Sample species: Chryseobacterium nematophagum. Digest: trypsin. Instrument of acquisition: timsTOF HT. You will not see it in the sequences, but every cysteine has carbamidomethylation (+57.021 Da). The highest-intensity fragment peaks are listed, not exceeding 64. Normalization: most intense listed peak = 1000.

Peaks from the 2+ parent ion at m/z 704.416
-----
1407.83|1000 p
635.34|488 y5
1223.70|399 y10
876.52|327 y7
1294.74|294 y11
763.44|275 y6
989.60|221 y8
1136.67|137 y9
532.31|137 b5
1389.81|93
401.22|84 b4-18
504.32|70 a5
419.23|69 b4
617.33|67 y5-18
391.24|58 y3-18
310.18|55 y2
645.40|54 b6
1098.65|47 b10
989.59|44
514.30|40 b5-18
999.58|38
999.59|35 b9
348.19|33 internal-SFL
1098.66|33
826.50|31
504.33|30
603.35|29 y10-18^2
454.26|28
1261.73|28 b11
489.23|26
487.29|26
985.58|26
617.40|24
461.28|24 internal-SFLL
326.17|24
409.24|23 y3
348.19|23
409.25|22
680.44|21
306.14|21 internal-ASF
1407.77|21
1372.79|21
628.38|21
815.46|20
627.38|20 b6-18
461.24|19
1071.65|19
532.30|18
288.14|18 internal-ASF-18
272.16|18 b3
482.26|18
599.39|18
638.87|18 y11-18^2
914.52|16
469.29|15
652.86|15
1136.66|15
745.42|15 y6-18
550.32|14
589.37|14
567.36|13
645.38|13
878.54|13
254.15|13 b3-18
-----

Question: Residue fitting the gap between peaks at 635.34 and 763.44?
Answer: Observed difference: 128.10. Matching residue: lysine (K). Residue mass: 128.09.

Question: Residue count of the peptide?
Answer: 12 residues in total.

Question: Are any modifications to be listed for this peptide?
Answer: None.

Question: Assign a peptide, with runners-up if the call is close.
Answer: LASFLLKPEVYK
Certainty: confident, 99%
Other possibilities: none in contention

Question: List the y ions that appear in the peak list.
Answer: y2, y3, y5, y6, y7, y8, y9, y10 and y11.

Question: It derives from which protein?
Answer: Hypoxanthine phosphoribosyltransferase (D1631_14705, A0A3M7LBB7), residues 129 to 140.

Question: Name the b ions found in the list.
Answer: b3, b4, b5, b6, b9, b10 and b11.

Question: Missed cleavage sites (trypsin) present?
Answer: There are none.